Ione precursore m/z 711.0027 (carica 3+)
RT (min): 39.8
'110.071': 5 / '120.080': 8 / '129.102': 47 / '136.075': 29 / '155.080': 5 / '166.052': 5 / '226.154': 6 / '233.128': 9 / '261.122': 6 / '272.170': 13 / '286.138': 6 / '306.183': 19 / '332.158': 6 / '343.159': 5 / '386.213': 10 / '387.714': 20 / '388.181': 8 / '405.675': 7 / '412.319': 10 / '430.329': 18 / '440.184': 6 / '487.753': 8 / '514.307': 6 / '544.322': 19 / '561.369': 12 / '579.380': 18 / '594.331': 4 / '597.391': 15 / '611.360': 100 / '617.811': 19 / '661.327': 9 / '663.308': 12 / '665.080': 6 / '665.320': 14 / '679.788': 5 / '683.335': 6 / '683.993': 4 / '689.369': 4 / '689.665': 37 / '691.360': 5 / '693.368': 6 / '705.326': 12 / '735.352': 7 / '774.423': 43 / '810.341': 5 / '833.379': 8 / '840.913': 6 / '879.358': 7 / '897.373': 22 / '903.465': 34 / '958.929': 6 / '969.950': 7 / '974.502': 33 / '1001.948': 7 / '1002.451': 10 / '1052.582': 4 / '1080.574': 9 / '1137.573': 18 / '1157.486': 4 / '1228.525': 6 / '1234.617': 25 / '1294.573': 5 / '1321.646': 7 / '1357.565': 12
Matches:
1. KSGDFQM(ox)SPYAEYPKNPR | almost certain, 99%
Intensity explained: 70% | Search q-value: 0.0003 | Protein: Protein HEG homolog 1 (HEG1, Q9ULI3) | Protein positions: 1286-1303 | Organism: Homo sapiens | Observed mass: 2129.986 Da | Order not fixed by the main ion series: S2-D4, F5-Q6, P17-R18
Interpreted peaks: 120.080 (imm F), 136.075 (imm Y), 226.154 (internal-PK), 233.128 (internal-PY-CO), 261.122 (internal-PY), 272.170 (y2), 306.183 (y5++), 332.158 (b6++), 386.213 (y3), 387.714 (y6++), 388.181 (b4), 405.675 (b7++), 440.184 (b8-H2O++), 487.753 (y8++), 514.307 (y4), 594.331 (y5-NH3), 611.360 (y5), 617.811 (y10++), 661.327 (y11++), 663.308 (b6), 689.665 (precursor-CH4SO+++), 705.326 (precursor-NH3+++), 774.423 (y6), 810.341 (b7), 833.379 (b8-CH4SO), 879.358 (b8-H2O), 897.373 (b8), 903.465 (y7), 969.950 (y17-CH4SO++), 974.502 (y8), 1001.948 (y17++), 1002.451 (y17++ isotope), 1137.573 (y9), 1157.486 (b10), 1228.525 (b11), 1234.617 (y10), 1321.646 (y11), 1357.565 (b12)

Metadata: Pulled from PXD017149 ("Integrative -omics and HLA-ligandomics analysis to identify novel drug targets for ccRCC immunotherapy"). Sample origin: Homo sapiens. Sample details: material: tumor tissue; clinical group: clear cell renal cell carcinoma; extract: HLA class II peptides (Tü39 and L243 immunoprecipitation). Proteolytic digestion was not part of the sample preparation. Fragmentation: HCD; instrument: LTQ Orbitrap.